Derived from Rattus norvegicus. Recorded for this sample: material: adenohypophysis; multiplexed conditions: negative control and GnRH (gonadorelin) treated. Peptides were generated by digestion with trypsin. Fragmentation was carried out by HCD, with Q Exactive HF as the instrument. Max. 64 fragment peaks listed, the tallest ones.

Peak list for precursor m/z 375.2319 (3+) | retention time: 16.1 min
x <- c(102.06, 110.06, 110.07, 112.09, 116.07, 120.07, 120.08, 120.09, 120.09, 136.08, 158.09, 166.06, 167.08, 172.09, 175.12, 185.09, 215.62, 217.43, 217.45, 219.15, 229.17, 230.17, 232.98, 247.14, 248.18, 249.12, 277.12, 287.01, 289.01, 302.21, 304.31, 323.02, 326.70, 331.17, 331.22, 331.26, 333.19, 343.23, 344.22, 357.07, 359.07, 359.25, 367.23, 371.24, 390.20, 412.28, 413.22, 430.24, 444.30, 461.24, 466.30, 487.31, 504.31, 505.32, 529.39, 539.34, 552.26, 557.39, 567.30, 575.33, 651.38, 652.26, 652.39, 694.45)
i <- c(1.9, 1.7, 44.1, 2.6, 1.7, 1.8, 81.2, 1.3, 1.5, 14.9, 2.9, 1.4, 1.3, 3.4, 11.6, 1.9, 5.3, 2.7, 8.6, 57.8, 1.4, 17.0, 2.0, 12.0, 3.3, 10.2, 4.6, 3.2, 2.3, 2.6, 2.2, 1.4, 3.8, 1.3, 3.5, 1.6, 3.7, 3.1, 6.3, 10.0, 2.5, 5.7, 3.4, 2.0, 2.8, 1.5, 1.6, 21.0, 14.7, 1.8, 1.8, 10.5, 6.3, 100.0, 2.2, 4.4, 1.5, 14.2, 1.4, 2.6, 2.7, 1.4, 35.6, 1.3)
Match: [TMT6plex]-TIIHPSAR [99%]
Modifications: a TMT 6/10/11-plex tag on the N-terminus
Formula: C47[13C]4H87N14[15N]O13
Precursor error: +2.3 ppm
Share of listed intensity explained: 25%
Cleavages seen: 6 of 7
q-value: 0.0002
Order not shown by the fragments: S6-A7
Peaks accounted for:
| m/z | ion |
|---|---|
| 110.07 | imm H |
| 430.24 | y4 |
| 230.17 | whole tag |
| 444.30 | b2 |
| 557.39 | b3 |
| 175.12 | y1 |
| 215.62 | y4(2+) |
| 333.19 | y3 |
| 331.22 | b1 |
| 158.09 | y1-NH3 |
| 112.09 | imm R-NH3 |
| 529.39 | a3 |
| 413.22 | y4-NH3 |
| 567.30 | y5 |
| 694.45 | b4 |